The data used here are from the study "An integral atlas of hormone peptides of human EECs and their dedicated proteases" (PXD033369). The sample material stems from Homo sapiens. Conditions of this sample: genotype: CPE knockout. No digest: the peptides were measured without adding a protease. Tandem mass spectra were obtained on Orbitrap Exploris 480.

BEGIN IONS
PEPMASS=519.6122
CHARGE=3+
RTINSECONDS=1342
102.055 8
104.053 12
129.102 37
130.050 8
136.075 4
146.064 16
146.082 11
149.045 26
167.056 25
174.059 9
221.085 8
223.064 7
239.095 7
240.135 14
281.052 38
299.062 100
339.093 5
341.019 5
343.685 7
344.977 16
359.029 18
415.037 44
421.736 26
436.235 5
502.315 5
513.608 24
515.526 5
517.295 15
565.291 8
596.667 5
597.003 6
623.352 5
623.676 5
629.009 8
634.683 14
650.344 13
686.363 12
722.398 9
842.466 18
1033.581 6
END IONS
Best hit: EKGLSAEPGWQAKR - good
Mass error: +2.6 ppm
Intensity explained: 19%
Bond coverage: 4 of 13
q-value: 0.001
Species: Homo sapiens
Order taken from the database: E1-K2, G3-L4, S5-E7, P8-W10, Q11-R14
Assignments: 102.055 is a1, 240.135 is b2-H2O, 421.736 is y7++, 502.315 is y4, 513.608 is p-H2O+++, 565.291 is y10++, 650.344 is y12++, 842.466 is y7